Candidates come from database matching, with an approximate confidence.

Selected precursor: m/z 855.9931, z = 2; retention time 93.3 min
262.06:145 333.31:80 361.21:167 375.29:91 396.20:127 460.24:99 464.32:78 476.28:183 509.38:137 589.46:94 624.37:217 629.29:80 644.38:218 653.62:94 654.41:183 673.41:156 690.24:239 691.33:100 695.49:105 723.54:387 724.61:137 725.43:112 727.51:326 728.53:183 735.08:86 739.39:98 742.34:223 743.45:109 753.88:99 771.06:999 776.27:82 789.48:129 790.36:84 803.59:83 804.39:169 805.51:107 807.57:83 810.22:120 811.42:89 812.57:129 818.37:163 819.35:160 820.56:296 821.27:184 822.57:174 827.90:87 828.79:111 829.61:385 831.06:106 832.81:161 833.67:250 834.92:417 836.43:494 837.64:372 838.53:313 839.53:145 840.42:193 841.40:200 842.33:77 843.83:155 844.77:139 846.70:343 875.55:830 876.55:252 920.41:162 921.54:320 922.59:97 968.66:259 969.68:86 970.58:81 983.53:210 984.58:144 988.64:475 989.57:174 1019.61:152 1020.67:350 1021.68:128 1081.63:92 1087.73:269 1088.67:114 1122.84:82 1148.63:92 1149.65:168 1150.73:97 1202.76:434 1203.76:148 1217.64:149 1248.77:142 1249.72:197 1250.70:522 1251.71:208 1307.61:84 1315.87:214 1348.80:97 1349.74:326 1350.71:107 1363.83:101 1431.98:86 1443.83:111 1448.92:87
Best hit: [Carbamidomethyl]-LPGAIDVIGQTITISR [good, 90%]
Modified residues: carbamidomethylation on the N-terminus
Chemical formula: C75H131N21O24
Calculated mass: 1709.9676 Da
Mass error: +2.4 ppm
Share of listed intensity explained: 35%
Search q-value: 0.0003
Organism: Rattus norvegicus
Observed mass: 1709.972 Da
Order not fixed by the main ion series: G3-A4, G9-T11, S15-R16
Identified fragments:
y2 262.06
y3 375.29
b4 396.20
y4 476.28
b5 509.38
y5 589.46
b6 624.37
y6-NH3 673.41
a7 695.49
b7 723.54
b7 isotope 724.61
y15^2+ 771.06
b8 836.43
precursor-H2O^2+ 846.70
y8 875.55
y8 isotope 876.55
y9 988.64
y9 isotope 989.57
y10 1087.73
y10 isotope 1088.67
y11 1202.76
y11 isotope 1203.76
y12 1315.87
y14 1443.83

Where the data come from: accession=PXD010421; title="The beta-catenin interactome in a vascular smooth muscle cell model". Taxonomy: Rattus norvegicus. Conditions of this sample: strain: A10 (ATCC CRL-1476); material: aortic vascular smooth muscle cells; medium: high glucose DMEM with 10% fetal bovine serum; treatment: anti-beta-catenin antibody pull-down; extract: immunoprecipitate eluate. Peptides were produced with trypsin as the protease. MS2 spectra: CID, acquired on LTQ Orbitrap Elite. Low-resolution MS/MS; allow 0.5 m/z on fragment masses.